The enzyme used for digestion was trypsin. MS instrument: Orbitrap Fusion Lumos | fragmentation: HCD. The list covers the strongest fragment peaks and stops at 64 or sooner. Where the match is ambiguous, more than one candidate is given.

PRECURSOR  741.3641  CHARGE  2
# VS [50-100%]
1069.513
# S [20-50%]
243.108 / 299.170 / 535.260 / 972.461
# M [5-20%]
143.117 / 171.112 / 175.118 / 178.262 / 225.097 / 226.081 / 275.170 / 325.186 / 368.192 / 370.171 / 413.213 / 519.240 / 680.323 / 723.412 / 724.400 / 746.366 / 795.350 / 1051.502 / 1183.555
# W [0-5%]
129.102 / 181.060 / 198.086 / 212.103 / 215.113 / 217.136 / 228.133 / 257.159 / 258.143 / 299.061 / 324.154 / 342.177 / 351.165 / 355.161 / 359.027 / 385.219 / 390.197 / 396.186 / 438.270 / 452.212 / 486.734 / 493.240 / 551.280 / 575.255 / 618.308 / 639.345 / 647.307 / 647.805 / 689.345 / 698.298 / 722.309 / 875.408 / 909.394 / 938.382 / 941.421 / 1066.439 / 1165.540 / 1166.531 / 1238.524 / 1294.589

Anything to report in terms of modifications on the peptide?
No modification to report.

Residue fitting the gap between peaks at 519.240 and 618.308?
Peak-to-peak difference 99.068; matches valine (V), residue mass 99.068.

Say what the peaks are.
ion	m/z
y2 +QK	275.170
y3 +D	390.197
y4 +E	519.240
y5 +V	618.308
y6 +A	689.345
y7 +G	746.366
y8 +E	875.408
y9 +P	972.461
y9^2	486.734
y10 +P	1069.513
y10^2	535.260
y11 +N	1183.555
b2 +AV	171.112
b3 +Q	299.170
b4 +N	413.213
y1-H2O	129.102
y2-H2O	257.159
y2-NH3	258.143
y10-H2O	1051.502
y11-H2O	1165.540
y11-NH3	1166.531
y12-NH3	1294.589
y12-H2O^2	647.307
b4-NH3	396.186
b5-NH3	493.240
a2	143.117
a4	385.219
internal NP	212.103
internal QN-CO	215.113
internal VQ	228.133
internal QN	243.108
internal PPE	324.154
internal VQN	342.177
internal PEGA	355.161
internal PPEGA	452.212
internal PPEGAV	551.280
y12-H2O^2 13C	647.805

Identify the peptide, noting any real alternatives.
AVQNPPEGAVEDQK (secure)

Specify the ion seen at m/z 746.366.
The m/z 746.366 peak is y7, meaning the last 7 residues (GAVEDQK), charge 1+.

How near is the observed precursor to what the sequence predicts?
The calculated m/z is 741.3652, so the error is -1.4 ppm.